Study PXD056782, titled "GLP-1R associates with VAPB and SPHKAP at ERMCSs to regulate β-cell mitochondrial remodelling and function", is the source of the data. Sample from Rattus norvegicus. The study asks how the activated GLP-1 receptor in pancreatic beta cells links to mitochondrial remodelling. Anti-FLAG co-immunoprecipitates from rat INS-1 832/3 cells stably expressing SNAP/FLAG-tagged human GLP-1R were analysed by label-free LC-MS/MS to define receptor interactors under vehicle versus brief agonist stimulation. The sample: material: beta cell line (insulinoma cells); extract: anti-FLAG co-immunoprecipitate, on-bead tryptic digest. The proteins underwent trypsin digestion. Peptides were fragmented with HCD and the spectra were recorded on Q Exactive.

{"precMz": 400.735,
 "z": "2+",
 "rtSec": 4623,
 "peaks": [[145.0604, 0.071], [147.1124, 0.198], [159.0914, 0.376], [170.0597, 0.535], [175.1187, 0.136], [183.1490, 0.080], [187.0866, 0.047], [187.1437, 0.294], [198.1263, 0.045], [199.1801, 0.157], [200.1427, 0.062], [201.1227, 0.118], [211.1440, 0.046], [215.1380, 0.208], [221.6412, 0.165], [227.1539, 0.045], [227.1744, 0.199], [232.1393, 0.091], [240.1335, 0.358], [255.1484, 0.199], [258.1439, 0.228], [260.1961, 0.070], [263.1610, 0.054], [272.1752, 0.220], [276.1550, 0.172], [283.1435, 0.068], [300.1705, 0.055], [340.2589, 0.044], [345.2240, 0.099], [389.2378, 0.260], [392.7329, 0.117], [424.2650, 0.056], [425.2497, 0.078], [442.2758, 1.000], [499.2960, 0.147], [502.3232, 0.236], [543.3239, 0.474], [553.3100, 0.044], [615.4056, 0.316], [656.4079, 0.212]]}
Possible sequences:
1. [+43.0058]-TLTPLGR [90%]
Modified residues: carbamylation on the N-terminus
Bond coverage: 6 of 6
Source protein: Serine/threonine-protein phosphatase PGAM5, mitochondrial (Pgam5, Q562B5)
Protein positions: 118-124
Species: Rattus norvegicus
Neutral mass: 799.455 Da
Order taken from the database: none
Peak identities:
145.0604: b1
175.1187: y1
183.1490: internal-PL-CO
187.1437: internal-LT-CO
211.1440: internal-PL
215.1380: internal-LT
221.6412: y4(2+)
232.1393: y2
240.1335: b2-H2O
258.1439: b2
263.1610: y5-H2O(2+)
345.2240: y3
424.2650: y4-H2O
425.2497: y4-NH3
442.2758: y4
543.3239: y5
656.4079: y6